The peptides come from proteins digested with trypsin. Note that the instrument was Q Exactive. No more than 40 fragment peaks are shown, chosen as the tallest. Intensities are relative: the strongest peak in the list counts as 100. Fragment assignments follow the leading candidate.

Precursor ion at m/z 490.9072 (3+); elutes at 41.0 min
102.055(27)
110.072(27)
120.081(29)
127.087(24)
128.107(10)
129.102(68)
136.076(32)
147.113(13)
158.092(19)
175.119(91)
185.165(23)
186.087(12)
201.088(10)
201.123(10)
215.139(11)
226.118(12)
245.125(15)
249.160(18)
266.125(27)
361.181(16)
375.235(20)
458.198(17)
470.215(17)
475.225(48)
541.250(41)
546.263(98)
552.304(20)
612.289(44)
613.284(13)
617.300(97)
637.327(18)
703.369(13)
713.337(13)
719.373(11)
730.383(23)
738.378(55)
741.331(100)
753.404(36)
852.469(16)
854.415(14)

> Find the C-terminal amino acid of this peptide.
Arginine [R].

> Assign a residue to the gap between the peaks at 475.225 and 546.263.
Gap: 71.038 | Match: alanine (A) | Residue mass: 71.037

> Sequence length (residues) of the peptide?
Peptide length = 14 residues.

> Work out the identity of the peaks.
y1 (175.119) | y3 (361.181) | y4 (475.225) | y5 (546.263) | y6 (617.300) | y7 (730.383) | b2 (266.125) | b4 (470.215) | b5 (541.250) | b6 (612.289) | b7 (741.331) | b8 (854.415) | y1-NH3 (158.092) | y4-NH3 (458.198) | a7 (713.337) | internal QG (186.087) | internal AE (201.088) | Imm-E (102.055) | Imm-H (110.072) | Imm-F (120.081)

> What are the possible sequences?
{"HQGFAAELAANADR": "99%"}

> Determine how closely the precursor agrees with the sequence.
The calculated value is m/z 490.9077, and the resulting error is -0.9 ppm.

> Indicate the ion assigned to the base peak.
m/z 741.331 is due to b7, that is, the first 7 residues (HQGFAAE), charge 1+.